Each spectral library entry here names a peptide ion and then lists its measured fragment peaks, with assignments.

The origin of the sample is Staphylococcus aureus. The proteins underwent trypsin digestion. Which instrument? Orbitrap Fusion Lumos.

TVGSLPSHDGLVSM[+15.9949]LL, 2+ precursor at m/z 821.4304
110.071 5 imm H
110.961 4
120.080 9
120.319 4
123.552 5
136.076 12
141.980 5
147.113 6
153.065 9
154.049 7
173.113 6
173.128 100 a2
201.123 43 b2
233.131 9
235.074 42 internal SM[+15.9949]
240.134 7 b3-18
245.185 13 y2
258.146 11 b3
284.163 7
327.166 18 b4-18
334.145 9 internal VSM[+15.9949]
341.183 9
345.176 13 b4
348.157 17 internal SM[+15.9949]L
392.225 8 y3
412.255 11
422.242 9
430.266 14
437.180 12 internal PSHD
440.249 19 b5-18
607.285 25 internal PSHDGL
706.354 48
775.382 14
864.423 19
922.414 20
940.421 33
963.487 45
969.459 14
1032.511 30
1064.537 81 b11
1120.597 24 y11-64
1163.604 43 b12
1179.552 20
1184.579 50 y11
1233.628 14
1250.638 15 b13
Assignment confidence: firm, 99%

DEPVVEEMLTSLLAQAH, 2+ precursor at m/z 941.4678
110.071 7 imm H
156.076 49 y1
169.133 83 internal PV-28
178.272 5
197.128 96 internal PV
200.103 4 internal AQ
201.123 5 internal SL
209.103 4 y2-18
217.081 11 a2
227.113 37 y2
229.119 10 internal VE
245.076 44 b2
259.092 5 internal EE
268.202 8
271.139 6 internal AQA
280.165 6
284.161 8 internal LTS-18
296.197 51 internal PVV
302.170 6 internal LTS
313.188 4 internal LAQ
314.134 5 a3
314.207 8 internal SLL
324.116 5 b3-18
337.162 13 y3-18
338.146 21 y3-17
342.130 74 b3
355.173 26 y3
356.166 4
358.161 18 internal VEE
372.123 7 internal EEM-18
379.236 7
384.224 5 internal LAQA
390.134 7 internal EEM
395.192 5
397.246 10
407.230 5
411.222 5
413.204 21 a4
415.258 6 internal LTSL
423.185 8 b4-18
425.240 39 internal EPVV
426.211 75 y4
441.198 54 b4
457.222 6
468.284 4
486.296 5
489.200 5 internal VEEM
512.269 7 a5
522.260 7 b5-18
526.295 6
536.273 5
539.295 44 y5
540.273 23 b5
543.244 5
544.320 4
554.282 35 internal PVVEE
555.274 4
586.254 7
602.290 6
604.259 5
614.350 6
639.316 6
652.378 22 y6
657.324 6
667.375 5
669.315 12 b6
673.287 10
675.337 10
685.329 21
709.416 6
722.370 5
730.412 7
739.412 50 y7
768.360 6
770.406 5
786.372 8
798.377 19
804.384 6
822.454 7 y8-18
823.443 7
840.459 80 y8
867.435 7
885.440 11
899.454 9
929.393 16 b8
953.540 56 y9
968.477 8
970.495 6
988.512 9
1042.482 10 b9
1084.580 52 y10
1087.566 6
1195.612 14 y11-18
1213.629 58 y11
1324.659 18 y12-18
1325.645 11 b12-18
1342.667 100 y12
1423.734 12 y13-18
1441.738 93 y13
1541.781 9
Assignment confidence: firm, 99%